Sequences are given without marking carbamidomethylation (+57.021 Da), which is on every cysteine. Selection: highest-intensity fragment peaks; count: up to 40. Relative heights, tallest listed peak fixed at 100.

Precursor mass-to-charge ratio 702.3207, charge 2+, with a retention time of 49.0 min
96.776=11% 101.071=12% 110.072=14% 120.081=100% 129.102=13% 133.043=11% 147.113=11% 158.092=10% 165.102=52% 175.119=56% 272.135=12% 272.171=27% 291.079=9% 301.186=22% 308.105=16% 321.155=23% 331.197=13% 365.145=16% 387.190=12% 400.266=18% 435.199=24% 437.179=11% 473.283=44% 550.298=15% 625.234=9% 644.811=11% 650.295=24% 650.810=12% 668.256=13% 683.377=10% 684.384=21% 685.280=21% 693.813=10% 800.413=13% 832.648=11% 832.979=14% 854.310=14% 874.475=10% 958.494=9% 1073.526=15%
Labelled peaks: y1 (175.119) | y2 (272.171) | y3 (400.266) | y8 (958.494) | y9 (1073.526) | y11^2+ (644.811) | y1-NH3 (158.092) | prec-NH3^2+ (693.813) | immonium Q (101.071)
Best match: DSQDS[Formyl]DNTIKPR
Assignment confidence: about even, 55%
Competing matches: DSQDSDNT[Formyl]IKPR, less likely, 30%
The doubt is over which residue is modified.
Precursor neutral mass: 1402.627 Da

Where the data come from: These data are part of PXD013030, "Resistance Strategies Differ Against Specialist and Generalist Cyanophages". Recorded for this sample: organism: Synechococcus; treatment: cyanophage infection. The proteins underwent trypsin digestion. Acquired on Q Exactive with HCD.